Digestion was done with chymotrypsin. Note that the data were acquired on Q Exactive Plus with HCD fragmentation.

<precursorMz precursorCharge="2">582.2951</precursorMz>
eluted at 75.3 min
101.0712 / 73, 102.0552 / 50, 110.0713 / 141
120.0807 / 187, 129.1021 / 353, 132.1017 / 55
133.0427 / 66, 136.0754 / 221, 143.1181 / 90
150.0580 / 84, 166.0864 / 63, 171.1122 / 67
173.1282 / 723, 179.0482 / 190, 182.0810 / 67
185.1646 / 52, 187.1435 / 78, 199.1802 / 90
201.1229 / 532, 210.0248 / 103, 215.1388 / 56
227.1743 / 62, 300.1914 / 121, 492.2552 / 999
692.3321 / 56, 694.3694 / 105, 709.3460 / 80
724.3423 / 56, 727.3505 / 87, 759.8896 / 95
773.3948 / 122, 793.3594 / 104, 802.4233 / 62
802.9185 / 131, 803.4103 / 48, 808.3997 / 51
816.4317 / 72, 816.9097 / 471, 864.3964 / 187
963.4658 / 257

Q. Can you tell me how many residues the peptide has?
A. 10 residues.

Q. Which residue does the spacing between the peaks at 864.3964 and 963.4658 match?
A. The peaks are 99.0694 apart, matching valine (V) with residue mass 99.0684.

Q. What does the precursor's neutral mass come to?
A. The neutral mass is 1162.576 Da, from (m/z − 1.00728) × 2.

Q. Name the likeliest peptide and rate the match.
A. TVVAWDPRGY
Estimated confidence: 99%

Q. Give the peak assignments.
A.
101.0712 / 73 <unassigned>, 102.0552 / 50 <unassigned>, 110.0713 / 141 <unassigned>
120.0807 / 187 <unassigned>, 129.1021 / 353 <unassigned>, 132.1017 / 55 <unassigned>
133.0427 / 66 <unassigned>, 136.0754 / 221 <imm(Y)>, 143.1181 / 90 <internal VA-CO>
150.0580 / 84 <unassigned>, 166.0864 / 63 <unassigned>, 171.1122 / 67 <internal VA>
173.1282 / 723 <a2+>, 179.0482 / 190 <unassigned>, 182.0810 / 67 <y1+>
185.1646 / 52 <unassigned>, 187.1435 / 78 <unassigned>, 199.1802 / 90 <unassigned>
201.1229 / 532 <b2+>, 210.0248 / 103 <unassigned>, 215.1388 / 56 <unassigned>
227.1743 / 62 <unassigned>, 300.1914 / 121 <b3+>, 492.2552 / 999 <y4+>
692.3321 / 56 <unassigned>, 694.3694 / 105 <unassigned>, 709.3460 / 80 <unassigned>
724.3423 / 56 <unassigned>, 727.3505 / 87 <unassigned>, 759.8896 / 95 <unassigned>
773.3948 / 122 <unassigned>, 793.3594 / 104 <y6+>, 802.4233 / 62 <unassigned>
802.9185 / 131 <unassigned>, 803.4103 / 48 <unassigned>, 808.3997 / 51 <unassigned>
816.4317 / 72 <unassigned>, 816.9097 / 471 <unassigned>, 864.3964 / 187 <y7+>
963.4658 / 257 <y8+>

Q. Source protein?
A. Serine hydrolase BPHL (BPHL, Q86WA6), residues 90 to 99.